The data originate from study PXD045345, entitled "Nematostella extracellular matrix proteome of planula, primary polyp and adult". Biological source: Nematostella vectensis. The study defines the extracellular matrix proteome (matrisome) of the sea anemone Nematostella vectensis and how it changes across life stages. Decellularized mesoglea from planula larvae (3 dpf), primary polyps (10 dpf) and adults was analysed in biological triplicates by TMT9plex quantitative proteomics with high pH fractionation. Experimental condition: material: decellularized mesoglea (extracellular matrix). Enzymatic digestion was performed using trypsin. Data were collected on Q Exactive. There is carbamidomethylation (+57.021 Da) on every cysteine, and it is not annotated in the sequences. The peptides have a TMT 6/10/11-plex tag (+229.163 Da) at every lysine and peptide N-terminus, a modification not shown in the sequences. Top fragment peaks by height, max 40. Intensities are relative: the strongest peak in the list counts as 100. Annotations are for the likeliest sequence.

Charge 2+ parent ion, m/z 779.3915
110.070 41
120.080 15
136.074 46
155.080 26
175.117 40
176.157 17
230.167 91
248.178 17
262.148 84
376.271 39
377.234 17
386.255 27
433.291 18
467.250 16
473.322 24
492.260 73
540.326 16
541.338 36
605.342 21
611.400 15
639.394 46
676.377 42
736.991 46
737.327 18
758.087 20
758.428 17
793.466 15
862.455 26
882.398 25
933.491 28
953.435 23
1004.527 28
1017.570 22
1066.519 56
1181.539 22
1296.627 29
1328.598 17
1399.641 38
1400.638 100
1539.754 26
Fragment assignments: 120.080 is immonium F; 136.074 is immonium Y; 175.117 is y1; 230.167 is intact tag; 262.148 is y2; 377.234 is b1; 492.260 is b2; 605.342 is b3; 676.377 is b4; 862.455 is b5; 882.398 is y7; 933.491 is b6; 953.435 is y8; 1004.527 is b7; 1066.519 is y9; 1181.539 is y10; 1296.627 is b9
Candidates: {"FDLAWAAYESR": "99%"}
Modifications: only the fixed ones
Elemental formula: C70[13C]4H105N16[15N]O20
Theoretical neutral mass: 1556.7826 Da
Matched intensity: 50%
Source protein: Tetratricopeptide repeat protein 21A/21B fourth ARM domain-containing protein (NEMVEDRAFT_v1g173010, A7SPW8)
Protein positions: 804-814
Organism: Nematostella vectensis
Neutral mass: 1556.768 Da